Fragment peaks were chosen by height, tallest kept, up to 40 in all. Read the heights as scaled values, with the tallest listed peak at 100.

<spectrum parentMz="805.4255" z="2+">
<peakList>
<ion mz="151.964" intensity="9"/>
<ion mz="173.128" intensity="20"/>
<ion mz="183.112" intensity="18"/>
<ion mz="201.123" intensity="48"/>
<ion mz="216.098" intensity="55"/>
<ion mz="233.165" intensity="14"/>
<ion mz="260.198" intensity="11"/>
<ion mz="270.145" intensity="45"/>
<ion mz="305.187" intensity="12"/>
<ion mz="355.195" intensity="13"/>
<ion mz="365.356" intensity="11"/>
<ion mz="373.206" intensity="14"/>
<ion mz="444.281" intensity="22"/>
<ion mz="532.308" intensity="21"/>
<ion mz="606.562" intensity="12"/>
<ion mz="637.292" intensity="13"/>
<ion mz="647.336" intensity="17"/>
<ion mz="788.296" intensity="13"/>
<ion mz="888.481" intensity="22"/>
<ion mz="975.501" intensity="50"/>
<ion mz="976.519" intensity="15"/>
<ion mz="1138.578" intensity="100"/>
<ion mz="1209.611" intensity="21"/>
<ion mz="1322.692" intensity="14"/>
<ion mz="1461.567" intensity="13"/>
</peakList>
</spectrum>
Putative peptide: VTSLAYSLQDNLTGK (confidence 0.99)
Precursor mass error: +0.3 ppm | Share of listed intensity explained: 67% | Bond coverage: 9 of 14 | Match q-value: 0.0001 | Protein: Lysophospholipid acyltransferase 1 (LOC113491977, A0A7E5V9Q7) | Residues: 139-153 | Organism: Trichoplusia ni | Measured neutral mass: 1608.836 Da | Residues the ladder does not order: V1-T2, L8-Q9, N11-L12, T13-K15
Fragment ions: 305.187 y3, 532.308 y5, 647.336 y6, 888.481 y8, 975.501 y9, 1138.578 y10, 1209.611 y11, 1322.692 y12, 201.123 b2, 183.112 b2-H2O, 270.145 b3-H2O, 173.128 a2, 373.206 internal-TSLA

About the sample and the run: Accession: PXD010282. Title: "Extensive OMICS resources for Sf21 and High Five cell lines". Species in the dataset: Spodoptera frugiperda and Trichoplusia ni. Recorded for this sample: strain: High Five; material: cells; extract: tryptic peptides, high pH reversed-phase prefractionated; method: MaxQuant Andromeda peak list, HCD FTMS. Digestion of the proteins employed trypsin. Multiply charged fragments may be listed at their singly charged m/z, since the data were charge-deconvoluted.